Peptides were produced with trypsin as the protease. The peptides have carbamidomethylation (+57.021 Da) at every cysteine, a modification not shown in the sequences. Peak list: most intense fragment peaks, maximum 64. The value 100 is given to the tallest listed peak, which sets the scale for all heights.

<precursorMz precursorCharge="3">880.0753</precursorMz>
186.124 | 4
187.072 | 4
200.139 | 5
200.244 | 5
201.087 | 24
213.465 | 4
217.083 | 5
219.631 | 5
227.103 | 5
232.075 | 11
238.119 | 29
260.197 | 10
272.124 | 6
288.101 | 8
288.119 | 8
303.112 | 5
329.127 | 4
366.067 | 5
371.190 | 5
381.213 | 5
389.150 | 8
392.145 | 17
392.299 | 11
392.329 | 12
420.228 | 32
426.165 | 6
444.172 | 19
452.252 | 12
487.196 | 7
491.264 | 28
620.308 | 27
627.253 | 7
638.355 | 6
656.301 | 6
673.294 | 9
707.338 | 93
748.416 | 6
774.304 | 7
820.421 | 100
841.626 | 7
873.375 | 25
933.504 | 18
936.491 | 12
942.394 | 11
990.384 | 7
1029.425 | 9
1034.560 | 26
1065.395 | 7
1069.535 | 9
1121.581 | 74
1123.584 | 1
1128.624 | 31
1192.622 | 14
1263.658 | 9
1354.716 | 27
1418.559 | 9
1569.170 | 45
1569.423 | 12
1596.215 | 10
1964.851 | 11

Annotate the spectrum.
{"y2": 260.197, "y3": 420.228, "y4": 491.264, "y5": 620.308, "y6": 707.338, "y7": 820.421, "y8": 933.504, "y9": 1034.560, "y10": 1121.581, "y11": 1192.622, "y12": 1263.658, "b2": 201.087, "b3": 272.124, "b5": 444.172, "b8": 774.304, "b9": 873.375, "b5-H2O": 426.165, "b10-H2O": 942.394, "b11-H2O": 1029.425, "internal-SE": 217.083, "internal-AC": 232.075, "internal-SEA": 288.119, "internal-ACA": 303.112, "internal-PAC": 329.127, "internal-VSSP": 371.190}

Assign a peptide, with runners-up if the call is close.
AEAGDWGSVSSPACAASTLLSEACIK (secure)
Further peaks fit a co-eluting peptide: ADQEIGMFSHDNIICGITSVAFSK (3+, m/z 880.75): b2 187.072, y3 381.213, y4 452.252, y6 638.355, y10 1069.535